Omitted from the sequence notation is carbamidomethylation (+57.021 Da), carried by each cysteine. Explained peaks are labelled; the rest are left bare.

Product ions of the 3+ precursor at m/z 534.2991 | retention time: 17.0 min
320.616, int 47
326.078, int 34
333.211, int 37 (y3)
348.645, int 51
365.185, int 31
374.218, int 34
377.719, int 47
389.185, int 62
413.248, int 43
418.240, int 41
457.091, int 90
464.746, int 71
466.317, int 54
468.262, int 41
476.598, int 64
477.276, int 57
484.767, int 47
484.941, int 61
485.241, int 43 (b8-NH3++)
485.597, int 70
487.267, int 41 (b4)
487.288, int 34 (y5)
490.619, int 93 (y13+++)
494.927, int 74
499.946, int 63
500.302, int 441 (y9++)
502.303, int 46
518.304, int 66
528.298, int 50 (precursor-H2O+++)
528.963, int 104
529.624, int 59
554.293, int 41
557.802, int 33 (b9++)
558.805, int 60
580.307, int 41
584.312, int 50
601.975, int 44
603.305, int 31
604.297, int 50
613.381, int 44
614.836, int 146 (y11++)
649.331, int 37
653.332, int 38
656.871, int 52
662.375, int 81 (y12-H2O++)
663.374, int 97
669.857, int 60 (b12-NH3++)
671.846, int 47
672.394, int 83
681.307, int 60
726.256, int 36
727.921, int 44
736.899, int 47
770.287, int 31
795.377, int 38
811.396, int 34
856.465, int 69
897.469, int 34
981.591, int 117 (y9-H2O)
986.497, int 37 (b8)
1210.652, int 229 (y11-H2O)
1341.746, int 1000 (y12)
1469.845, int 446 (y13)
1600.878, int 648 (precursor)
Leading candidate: MKLNDLRDKPGSVK [99%]
Theoretical neutral mass: 1599.8767 Da | Precursor error: -0.7 ppm | Backbone bonds with an ion: 8 of 13 | Protein's organism: Brucella abortus | Observed mass: 1599.875 Da | Stretches of unproven order: L6-D8, P10-G11, S12-K14

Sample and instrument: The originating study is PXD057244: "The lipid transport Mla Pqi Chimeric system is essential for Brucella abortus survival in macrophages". The sample was obtained from Brucella abortus. Recorded for this sample: material: cell lysate; extract: Strep-tag affinity pull-down of MpcA (MagStrep XT beads). Digestion enzyme: trypsin. Recorded on timsTOF Pro.